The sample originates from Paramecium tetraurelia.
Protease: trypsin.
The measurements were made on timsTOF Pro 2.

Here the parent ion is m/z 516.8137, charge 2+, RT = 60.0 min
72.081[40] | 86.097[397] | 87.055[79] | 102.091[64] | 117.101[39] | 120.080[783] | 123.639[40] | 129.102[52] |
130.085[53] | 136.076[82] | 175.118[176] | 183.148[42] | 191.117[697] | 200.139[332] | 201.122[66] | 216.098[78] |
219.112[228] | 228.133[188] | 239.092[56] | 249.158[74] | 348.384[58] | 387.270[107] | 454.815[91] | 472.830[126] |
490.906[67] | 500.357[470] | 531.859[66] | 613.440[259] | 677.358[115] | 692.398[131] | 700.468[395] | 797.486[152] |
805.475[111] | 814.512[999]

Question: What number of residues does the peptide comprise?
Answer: It has 9 residues.

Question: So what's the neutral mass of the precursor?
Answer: Evaluating 2 × (m/z − 1.00728) gives 1031.613 Da.

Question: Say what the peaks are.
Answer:
175.118  y1 +R
387.270  y3 +VI
500.357  y4 +I
613.440  y5 +L
700.468  y6 +S
814.512  y7 +N
219.112  b2 +AF
797.486  y7-17
191.117  a2
201.122  int SL
72.081  imm V
86.097  imm L/I
87.055  imm N
120.080  imm F

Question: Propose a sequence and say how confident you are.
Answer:
1) AFNSLIVIR [high]